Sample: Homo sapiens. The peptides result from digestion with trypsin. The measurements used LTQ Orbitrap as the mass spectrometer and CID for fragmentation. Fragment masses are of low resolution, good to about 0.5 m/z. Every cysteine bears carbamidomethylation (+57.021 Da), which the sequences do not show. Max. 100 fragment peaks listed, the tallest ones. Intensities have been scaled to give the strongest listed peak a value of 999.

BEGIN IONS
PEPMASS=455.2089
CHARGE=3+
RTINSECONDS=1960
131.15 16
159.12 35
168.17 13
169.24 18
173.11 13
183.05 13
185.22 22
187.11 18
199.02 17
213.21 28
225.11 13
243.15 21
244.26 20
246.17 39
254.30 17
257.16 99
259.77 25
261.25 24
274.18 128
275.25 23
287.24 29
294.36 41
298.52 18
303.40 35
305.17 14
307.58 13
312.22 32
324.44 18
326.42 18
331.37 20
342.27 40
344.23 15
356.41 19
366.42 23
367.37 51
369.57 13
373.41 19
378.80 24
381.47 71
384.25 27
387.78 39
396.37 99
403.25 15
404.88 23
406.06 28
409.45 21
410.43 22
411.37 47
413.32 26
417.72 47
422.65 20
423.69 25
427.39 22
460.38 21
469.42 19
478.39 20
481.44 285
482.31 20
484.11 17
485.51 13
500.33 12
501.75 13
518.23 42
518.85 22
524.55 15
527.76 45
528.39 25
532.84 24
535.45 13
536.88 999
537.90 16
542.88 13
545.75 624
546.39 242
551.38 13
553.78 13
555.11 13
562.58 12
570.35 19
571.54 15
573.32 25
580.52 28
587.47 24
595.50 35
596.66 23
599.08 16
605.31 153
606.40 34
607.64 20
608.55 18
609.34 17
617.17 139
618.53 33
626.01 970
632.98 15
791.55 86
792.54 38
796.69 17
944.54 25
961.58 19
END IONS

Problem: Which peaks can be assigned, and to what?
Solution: y4 518.23 | y5 605.31 | y5²⁺ 303.40 | y6 791.55 | y6²⁺ 396.37 | y8²⁺ 481.44 | y9²⁺ 545.75 | y10²⁺ 626.01 | b2 274.18 | b4 460.38 | b5 573.32 | y9-H2O²⁺ 536.88 | y10-H2O²⁺ 617.17 | b2-NH3 257.16 | a2 246.17 | imm W 159.12 | y5 M+1 606.40 | y6 M+1 792.54

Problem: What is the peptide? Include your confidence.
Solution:
#1 LCEGLWSHSFK [99%]